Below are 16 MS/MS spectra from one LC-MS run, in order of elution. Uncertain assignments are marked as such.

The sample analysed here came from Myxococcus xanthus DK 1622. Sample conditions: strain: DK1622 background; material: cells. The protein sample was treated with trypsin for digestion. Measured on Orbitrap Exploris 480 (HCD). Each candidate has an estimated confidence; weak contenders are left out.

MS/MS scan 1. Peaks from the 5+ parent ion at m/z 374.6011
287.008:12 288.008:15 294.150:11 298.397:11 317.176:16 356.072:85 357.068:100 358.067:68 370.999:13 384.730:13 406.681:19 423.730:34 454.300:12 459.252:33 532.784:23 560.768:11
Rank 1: QGGKPVTHFAGGVSNTRR - 60%; other - 40%
Fragment annotation: 317.176 y5^2+; 370.999 parent-H2O^5+; 423.730 y8^2+; 459.252 y9^2+; 532.784 y10^2+

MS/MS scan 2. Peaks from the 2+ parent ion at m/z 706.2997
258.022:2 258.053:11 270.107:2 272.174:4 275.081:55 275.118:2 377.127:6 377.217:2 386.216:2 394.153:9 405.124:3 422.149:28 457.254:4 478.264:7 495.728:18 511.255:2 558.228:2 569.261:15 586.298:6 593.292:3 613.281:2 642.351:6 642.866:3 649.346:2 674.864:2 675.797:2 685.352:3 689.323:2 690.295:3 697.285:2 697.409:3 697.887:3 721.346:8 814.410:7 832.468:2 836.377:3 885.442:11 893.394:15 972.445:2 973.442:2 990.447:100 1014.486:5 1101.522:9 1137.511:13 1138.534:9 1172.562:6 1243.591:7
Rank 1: C(cam)NFPGDQDTTTR - 99%
Fragment annotation: 258.053 b2-NH3; 270.107 internal PGD; 275.081 b2; 377.217 y3; 394.153 a3; 405.124 b3-NH3; 422.149 b3; 478.264 y4; 495.728 y9^2+; 569.261 y10^2+; 593.292 y5; 697.285 parent-H2O^2+; 721.346 y6; 836.377 y7; 893.394 y8; 972.445 y9-H2O; 973.442 y9-H2O isotope; 990.447 y9; 1137.511 y10

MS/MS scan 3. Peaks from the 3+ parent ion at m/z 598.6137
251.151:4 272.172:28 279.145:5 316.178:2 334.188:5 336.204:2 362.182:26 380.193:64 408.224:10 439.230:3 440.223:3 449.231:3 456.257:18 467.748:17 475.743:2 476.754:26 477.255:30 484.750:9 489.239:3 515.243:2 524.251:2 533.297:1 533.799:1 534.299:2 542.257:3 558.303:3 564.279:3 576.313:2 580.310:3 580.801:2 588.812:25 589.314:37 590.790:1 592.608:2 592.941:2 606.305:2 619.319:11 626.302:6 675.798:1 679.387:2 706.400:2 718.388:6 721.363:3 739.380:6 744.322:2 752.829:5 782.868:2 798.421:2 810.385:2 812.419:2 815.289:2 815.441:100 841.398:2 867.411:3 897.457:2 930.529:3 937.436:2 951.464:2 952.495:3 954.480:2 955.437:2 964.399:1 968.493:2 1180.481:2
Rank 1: QTLTDAGHTVMDHDPR - 90%
Fragment annotation: 272.172 y2; 524.251 y4; 592.608 parent-H2O^3+; 592.941 parent-NH3^3+; 675.798 y12^2+; 752.829 b14-H2O^2+; 782.868 y14^2+

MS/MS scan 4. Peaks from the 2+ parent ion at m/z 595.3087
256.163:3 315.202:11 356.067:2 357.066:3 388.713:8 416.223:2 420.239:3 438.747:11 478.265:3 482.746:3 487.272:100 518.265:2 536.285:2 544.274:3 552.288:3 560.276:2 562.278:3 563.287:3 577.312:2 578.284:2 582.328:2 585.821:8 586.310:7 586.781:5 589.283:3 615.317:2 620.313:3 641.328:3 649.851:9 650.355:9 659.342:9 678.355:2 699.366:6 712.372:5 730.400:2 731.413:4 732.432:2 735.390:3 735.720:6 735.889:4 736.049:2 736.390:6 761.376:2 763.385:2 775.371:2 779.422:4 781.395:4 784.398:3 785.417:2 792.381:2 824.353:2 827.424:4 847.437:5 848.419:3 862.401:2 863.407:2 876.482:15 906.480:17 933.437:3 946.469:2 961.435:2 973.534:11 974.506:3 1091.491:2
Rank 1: TDPPTTYVPAK - 90%
Fragment annotation: 315.202 y3; 438.747 y8^2+; 478.265 y9-H2O^2+; 487.272 y9^2+; 659.342 internal PPTTYV; 779.422 y7; 876.482 y8; 973.534 y9

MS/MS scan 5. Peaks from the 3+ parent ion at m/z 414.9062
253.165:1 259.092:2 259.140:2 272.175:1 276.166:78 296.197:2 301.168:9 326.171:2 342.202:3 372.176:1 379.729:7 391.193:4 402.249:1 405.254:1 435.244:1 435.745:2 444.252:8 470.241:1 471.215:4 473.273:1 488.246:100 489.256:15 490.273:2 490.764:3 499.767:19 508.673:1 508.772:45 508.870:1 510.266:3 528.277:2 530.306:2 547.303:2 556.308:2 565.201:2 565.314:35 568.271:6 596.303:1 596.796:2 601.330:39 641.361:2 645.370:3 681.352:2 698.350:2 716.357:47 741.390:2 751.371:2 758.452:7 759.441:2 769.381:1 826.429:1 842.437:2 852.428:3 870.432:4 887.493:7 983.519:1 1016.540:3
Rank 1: LLEELRPGSTK - 99%
Fragment annotation: 372.176 internal LEE; 379.729 y7^2+; 435.244 y8-H2O^2+; 444.252 y8^2+; 499.767 y9-H2O^2+; 508.772 y9^2+; 528.277 internal EELR; 556.308 y10-H2O^2+; 565.314 y10^2+; 645.370 y6; 758.452 y7; 887.493 y8; 1016.540 y9
Another precursor seems to contribute: IDIPDTR, charge 2, m/z 415.22; its peaks: 276.166 y2; 342.202 b3; 391.193 y3; 488.246 y4; 601.330 y5; 716.357 y6

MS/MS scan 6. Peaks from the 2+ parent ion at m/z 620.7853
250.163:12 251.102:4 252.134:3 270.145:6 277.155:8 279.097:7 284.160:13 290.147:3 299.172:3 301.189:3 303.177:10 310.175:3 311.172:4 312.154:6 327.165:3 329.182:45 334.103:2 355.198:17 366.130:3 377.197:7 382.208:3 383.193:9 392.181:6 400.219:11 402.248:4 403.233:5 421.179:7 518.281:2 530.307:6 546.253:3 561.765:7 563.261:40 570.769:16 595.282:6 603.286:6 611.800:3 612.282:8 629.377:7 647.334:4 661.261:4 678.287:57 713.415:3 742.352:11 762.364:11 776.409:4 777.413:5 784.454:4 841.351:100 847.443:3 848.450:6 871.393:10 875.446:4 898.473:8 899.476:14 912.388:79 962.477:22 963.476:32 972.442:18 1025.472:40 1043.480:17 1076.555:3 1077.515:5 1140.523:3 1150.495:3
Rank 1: YDSLDEETIR - 90%
Fragment annotation: 251.102 a2; 279.097 b2; 366.130 b3; 647.334 y5; 762.364 y6; 875.446 y7; 962.477 y8; 1077.515 y9
Another precursor seems to contribute: YLDAM(ox)VQVQR, charge 2, m/z 619.81; its peaks: 277.155 b2; 303.177 y2; 392.181 b3; 402.248 y3; 530.307 y4; 629.377 y5; 776.409 y6; 847.443 y7

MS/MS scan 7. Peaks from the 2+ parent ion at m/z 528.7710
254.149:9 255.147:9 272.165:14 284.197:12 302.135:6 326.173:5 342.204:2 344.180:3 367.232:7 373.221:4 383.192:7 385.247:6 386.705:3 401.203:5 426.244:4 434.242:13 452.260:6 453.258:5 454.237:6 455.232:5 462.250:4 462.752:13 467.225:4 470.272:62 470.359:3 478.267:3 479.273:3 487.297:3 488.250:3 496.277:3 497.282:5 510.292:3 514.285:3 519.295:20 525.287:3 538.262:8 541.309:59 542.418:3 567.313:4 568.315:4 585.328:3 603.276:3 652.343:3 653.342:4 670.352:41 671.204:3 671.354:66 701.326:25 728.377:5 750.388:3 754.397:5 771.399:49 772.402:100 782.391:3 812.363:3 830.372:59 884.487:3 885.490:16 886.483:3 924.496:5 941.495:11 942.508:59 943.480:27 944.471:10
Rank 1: ILEYAYER - 90%
Fragment annotation: 467.225 y3; 538.262 y4; 701.326 y5; 812.363 y6-H2O; 830.372 y6
Another precursor seems to contribute: LGLTEAPTPR, charge 2, m/z 527.80; its peaks: 284.197 b3; 373.221 y3; 385.247 b4; 470.272 y4; 514.285 b5; 541.309 y5; 585.328 b6; 670.352 y6; 771.399 y7; 884.487 y8

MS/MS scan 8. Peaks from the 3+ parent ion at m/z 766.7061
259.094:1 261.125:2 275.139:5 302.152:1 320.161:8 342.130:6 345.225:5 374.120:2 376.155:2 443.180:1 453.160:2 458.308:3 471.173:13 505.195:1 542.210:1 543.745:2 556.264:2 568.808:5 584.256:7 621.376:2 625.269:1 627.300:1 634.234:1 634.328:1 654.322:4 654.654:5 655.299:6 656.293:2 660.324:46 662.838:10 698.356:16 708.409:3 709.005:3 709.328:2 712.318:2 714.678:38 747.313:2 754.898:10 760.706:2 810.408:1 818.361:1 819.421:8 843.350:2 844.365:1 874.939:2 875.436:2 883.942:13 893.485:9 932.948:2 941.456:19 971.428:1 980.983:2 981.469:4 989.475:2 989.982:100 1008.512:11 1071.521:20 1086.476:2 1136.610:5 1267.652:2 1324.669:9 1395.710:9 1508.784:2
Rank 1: GVYPDEEIAGMKDQGSYLGLR - 99%
Fragment annotation: 259.094 internal EE; 261.125 internal YP; 302.152 b3-H2O; 320.161 b3; 342.130 internal PDE; 345.225 y3; 374.120 internal DEE; 458.308 y4; 471.173 internal PDEE; 505.195 internal YPDE; 568.808 y10^2+; 584.256 internal PDEEI; 621.376 y5; 634.328 y11^2+; 654.322 y12-NH3^2+; 655.299 internal PDEEIA; 660.324 y18^3+; 662.838 y12^2+; 698.356 y13^2+; 708.409 y6; 714.678 y19^3+; 754.898 y14^2+; 760.706 parent-H2O^3+; 810.408 y15-H2O^2+; 819.421 y15^2+; 874.939 y16-H2O^2+; 875.436 y16-NH3^2+; 883.942 y16^2+; 893.485 y8; 932.948 y17-NH3^2+; 941.456 y17^2+; 980.983 y18-H2O^2+; 981.469 y18-NH3^2+; 989.982 y18^2+; 1008.512 y9; 1071.521 y19^2+; 1136.610 y10; 1267.652 y11; 1324.669 y12; 1395.710 y13; 1508.784 y14

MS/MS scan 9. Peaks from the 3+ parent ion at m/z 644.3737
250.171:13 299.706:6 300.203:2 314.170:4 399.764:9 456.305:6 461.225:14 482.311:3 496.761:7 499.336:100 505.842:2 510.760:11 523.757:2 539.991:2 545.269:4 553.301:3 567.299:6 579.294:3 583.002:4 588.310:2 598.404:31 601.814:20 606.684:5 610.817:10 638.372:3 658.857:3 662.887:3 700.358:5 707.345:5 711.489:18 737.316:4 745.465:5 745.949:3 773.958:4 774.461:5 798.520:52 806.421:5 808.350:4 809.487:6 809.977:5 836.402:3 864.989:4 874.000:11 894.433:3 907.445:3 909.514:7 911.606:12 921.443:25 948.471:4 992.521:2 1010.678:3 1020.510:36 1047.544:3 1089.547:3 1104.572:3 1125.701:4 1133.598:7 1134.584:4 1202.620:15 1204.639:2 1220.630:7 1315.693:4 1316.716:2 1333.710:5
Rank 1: LAEAGHQVDVLSLVPVKR - 99%
Fragment annotation: 250.171 y4^2+; 299.706 y5^2+; 314.170 b3; 399.764 y7^2+; 456.305 y8^2+; 461.225 b9^2+; 482.311 y4-NH3; 499.336 y4; 505.842 y9^2+; 510.760 b10^2+; 539.991 y15^3+; 567.299 b11^2+; 579.294 b6; 583.002 y16^3+; 598.404 y5; 601.814 b12-H2O^2+; 606.684 y17^3+; 610.817 b12^2+; 638.372 parent-H2O^3+; 707.345 b7; 711.489 y6; 773.958 y14^2+; 774.461 y14^2+ isotope; 798.520 y7; 806.421 b8; 864.989 y16-H2O^2+; 874.000 y16^2+; 909.514 y17^2+; 911.606 y8; 921.443 b9; 992.521 a10; 1010.678 y9; 1020.510 b10; 1125.701 y10; 1133.598 b11; 1202.620 b12-H2O; 1220.630 b12; 1315.693 b13-H2O; 1333.710 b13

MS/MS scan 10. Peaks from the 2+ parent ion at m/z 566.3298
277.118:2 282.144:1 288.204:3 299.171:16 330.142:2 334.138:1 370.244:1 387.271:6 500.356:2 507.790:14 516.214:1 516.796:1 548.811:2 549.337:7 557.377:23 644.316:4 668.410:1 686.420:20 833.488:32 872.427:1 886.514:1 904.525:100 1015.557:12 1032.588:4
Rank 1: VQAFEGIVIR - 99%
Fragment annotation: 277.118 internal FE; 282.144 b3-NH3; 288.204 y2; 299.171 b3; 334.138 internal FEG; 370.244 y3-NH3; 387.271 y3; 500.356 y4; 507.790 y9-H2O^2+; 516.796 y9^2+; 557.377 y5; 668.410 y6-H2O; 686.420 y6; 833.488 y7; 886.514 y8-H2O; 904.525 y8; 1015.557 y9-NH3; 1032.588 y9

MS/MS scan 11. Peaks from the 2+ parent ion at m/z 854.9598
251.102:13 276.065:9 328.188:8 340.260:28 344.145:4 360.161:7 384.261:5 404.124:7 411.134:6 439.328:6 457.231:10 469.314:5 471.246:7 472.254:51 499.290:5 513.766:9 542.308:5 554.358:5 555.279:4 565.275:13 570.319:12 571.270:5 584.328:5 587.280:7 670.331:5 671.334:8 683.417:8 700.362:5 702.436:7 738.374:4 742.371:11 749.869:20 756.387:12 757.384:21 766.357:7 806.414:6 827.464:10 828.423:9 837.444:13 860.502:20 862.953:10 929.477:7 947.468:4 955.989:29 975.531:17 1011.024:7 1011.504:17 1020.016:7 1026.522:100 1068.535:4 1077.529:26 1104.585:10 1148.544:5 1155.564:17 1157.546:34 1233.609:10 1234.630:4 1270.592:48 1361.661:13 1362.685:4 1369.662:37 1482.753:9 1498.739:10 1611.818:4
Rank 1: LLIVDEPTAGLDPAER - 99%
Fragment annotation: 328.188 internal IVD; 340.260 b3; 344.145 internal VDE; 439.328 b4; 457.231 internal IVDE; 472.254 y4; 513.766 y10^2+; 554.358 b5; 555.279 internal PTAGLD; 587.280 y5; 700.362 y6; 757.384 y7; 828.423 y8; 929.477 y9; 1026.522 y10; 1155.564 y11; 1270.592 y12; 1369.662 y13; 1482.753 y14

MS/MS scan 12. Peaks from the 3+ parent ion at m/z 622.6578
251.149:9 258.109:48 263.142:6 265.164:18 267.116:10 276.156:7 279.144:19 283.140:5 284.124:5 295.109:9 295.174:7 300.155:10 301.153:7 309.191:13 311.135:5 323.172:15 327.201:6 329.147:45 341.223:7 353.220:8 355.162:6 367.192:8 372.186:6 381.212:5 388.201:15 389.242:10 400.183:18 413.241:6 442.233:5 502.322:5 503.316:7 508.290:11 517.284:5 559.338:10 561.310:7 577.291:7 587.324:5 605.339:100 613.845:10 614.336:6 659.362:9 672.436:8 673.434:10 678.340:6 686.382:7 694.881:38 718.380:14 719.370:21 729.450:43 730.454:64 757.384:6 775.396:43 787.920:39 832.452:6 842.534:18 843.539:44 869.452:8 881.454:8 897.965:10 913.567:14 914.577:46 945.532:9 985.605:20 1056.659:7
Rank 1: AGYWADNLREPVLFSK - 90%
Fragment annotation: 381.212 y3; 659.362 y11^2+; 694.881 y12^2+; 787.920 y13^2+; 869.452 y14^2+; 897.965 y15^2+
Another precursor seems to contribute: ADAAALGGLILEK, charge 2, m/z 621.36; its peaks: 258.109 b3; 276.156 y2; 329.147 b4; 389.242 y3; 400.183 b5; 502.322 y4; 729.450 y7; 842.534 y8; 913.567 y9

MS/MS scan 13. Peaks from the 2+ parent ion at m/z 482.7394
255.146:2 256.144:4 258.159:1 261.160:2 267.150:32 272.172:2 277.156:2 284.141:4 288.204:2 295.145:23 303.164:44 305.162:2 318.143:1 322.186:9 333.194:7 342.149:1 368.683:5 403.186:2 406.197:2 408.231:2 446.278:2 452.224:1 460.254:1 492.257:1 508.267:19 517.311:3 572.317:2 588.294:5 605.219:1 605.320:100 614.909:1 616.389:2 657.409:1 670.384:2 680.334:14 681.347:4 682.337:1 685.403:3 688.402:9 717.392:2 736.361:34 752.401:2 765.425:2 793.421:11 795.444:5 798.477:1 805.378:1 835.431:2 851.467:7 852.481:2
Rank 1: EVMPWFR - 99%
Fragment annotation: 256.144 internal PW-CO; 284.141 internal PW; 303.164 y4^2+; 305.162 y2-NH3; 322.186 y2; 342.149 b3-H2O; 368.683 y5^2+; 508.267 y3; 588.294 y4-NH3; 605.320 y4; 736.361 y5; 835.431 y6
Another precursor seems to contribute: LYELIWK, charge 2, m/z 482.78; its peaks: 277.156 b2; 333.194 y2; 406.197 b3; 446.278 y3; 688.402 y5; 851.467 y6

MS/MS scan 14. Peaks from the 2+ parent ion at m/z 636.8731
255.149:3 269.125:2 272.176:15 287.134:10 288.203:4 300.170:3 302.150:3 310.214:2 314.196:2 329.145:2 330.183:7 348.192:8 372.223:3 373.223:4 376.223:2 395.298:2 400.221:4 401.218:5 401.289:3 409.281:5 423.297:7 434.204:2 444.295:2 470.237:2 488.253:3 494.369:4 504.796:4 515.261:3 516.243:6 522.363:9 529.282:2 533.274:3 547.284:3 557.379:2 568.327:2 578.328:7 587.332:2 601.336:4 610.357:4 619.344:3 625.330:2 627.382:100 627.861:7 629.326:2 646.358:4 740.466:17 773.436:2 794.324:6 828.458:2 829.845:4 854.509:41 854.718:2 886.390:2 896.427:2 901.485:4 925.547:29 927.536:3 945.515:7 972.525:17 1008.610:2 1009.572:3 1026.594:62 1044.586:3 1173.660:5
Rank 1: VFTANIPELLR - 90%
Fragment annotation: 269.125 internal TAN-H2O; 287.134 internal TAN; 288.203 y2; 314.196 y5^2+; 330.183 b3-H2O; 348.192 b3; 400.221 internal TANI; 401.218 b4-H2O; 401.289 y3; 434.204 internal FTAN; 504.796 y9-H2O^2+; 515.261 b5-H2O; 516.243 b5-NH3; 533.274 b5; 578.328 y10-H2O^2+; 587.332 y10^2+; 610.357 y5-NH3; 627.382 y5; 627.861 parent-H2O^2+; 629.326 b6-NH3; 646.358 b6; 740.466 y6; 854.509 y7; 925.547 y8; 1009.572 y9-NH3; 1026.594 y9; 1173.660 y10

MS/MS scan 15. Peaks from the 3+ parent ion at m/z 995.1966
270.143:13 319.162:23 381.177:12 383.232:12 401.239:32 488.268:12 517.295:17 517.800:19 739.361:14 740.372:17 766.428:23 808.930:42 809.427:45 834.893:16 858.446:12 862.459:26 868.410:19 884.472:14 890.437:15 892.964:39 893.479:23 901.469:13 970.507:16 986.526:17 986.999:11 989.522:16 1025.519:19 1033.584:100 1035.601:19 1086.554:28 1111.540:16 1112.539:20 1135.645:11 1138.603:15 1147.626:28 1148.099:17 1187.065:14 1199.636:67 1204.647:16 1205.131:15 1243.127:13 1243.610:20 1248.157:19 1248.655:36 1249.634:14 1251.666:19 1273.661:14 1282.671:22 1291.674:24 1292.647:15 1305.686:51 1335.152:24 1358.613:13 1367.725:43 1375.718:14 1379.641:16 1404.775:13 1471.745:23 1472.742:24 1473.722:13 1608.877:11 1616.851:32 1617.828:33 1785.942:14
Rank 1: LKSM(ox)IGPDIDIPAPDVGTNPGIMALLYR - 90%
Fragment annotation: 381.177 internal PAPD; 517.295 y9^2+; 517.800 y9^2+ isotope; 766.428 y6; 808.930 y15^2+; 809.427 y15^2+ isotope; 858.446 b8; 884.472 y17-NH3^2+; 892.964 y17^2+; 989.522 parent-NH3^3+; 1033.584 y9; 1086.554 b10; 1147.626 y10; 1199.636 b11; 1248.655 y11; 1305.686 y12; 1367.725 b13; 1404.775 y13; 1616.851 y15

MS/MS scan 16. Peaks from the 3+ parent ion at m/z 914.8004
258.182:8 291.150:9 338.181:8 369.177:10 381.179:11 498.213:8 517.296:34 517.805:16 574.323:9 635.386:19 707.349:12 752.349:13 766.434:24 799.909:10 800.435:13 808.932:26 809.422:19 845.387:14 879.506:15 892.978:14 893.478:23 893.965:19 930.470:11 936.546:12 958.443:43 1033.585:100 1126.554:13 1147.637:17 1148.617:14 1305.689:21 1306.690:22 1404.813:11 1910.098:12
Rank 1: SM(ox)IGPDIDIPAPDVGTNPGIMALLYR - 90%
Fragment annotation: 338.181 y2; 369.177 internal PDVG; 381.179 internal PAPD; 517.296 y9^2+; 574.323 y10^2+; 635.386 y5; 766.434 y6; 799.909 y15-H2O^2+; 808.932 y15^2+; 845.387 b8; 879.506 y7; 892.978 y17^2+; 893.478 parent-CH4SO^3+; 930.470 a9; 936.546 y8; 958.443 b9; 1033.585 y9; 1126.554 b11; 1147.637 y10; 1305.689 y12; 1306.690 y12 isotope